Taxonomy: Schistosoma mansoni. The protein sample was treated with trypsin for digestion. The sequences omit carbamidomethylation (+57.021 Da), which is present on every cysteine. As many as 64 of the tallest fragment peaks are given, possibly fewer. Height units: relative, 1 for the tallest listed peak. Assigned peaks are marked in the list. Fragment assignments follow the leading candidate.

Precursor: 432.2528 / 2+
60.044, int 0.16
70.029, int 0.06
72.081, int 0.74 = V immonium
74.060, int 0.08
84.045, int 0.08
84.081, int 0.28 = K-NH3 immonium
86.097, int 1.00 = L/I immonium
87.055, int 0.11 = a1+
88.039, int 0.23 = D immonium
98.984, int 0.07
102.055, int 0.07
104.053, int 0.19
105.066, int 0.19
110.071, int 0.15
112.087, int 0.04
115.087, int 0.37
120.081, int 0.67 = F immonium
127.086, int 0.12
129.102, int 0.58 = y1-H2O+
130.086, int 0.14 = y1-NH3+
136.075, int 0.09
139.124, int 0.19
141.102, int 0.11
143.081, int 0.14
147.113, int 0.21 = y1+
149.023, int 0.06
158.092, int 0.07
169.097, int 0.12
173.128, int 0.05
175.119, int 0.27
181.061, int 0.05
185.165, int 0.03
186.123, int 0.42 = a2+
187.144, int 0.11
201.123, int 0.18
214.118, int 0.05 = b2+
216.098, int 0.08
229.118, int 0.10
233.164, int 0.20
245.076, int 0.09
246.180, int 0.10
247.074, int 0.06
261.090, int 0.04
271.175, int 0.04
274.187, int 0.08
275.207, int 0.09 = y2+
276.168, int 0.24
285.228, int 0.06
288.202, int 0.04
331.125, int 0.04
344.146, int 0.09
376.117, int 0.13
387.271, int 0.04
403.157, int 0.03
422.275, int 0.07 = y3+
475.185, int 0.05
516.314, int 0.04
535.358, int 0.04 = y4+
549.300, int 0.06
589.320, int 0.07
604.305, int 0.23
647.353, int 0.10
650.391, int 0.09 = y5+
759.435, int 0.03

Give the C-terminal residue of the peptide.
Lysine, K.

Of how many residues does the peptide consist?
Number of residues: 7.

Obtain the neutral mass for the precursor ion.
Result 862.491 Da; calc: (m/z − 1.00728) × 2.

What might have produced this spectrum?
NVDIFKK
Estimated probability: 0.99

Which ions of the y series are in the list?
y1, y2, y3, y4 and y5.

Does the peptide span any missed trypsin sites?
After K6; 1 in total.

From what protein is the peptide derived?
Putative ankyrin repeat domain protein (A0A3Q0KF73), residues 93 to 99; the same sequence is also encoded elsewhere (other genes: 2).

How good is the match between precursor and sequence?
-0.2 ppm, based on a calculated m/z of 432.2529.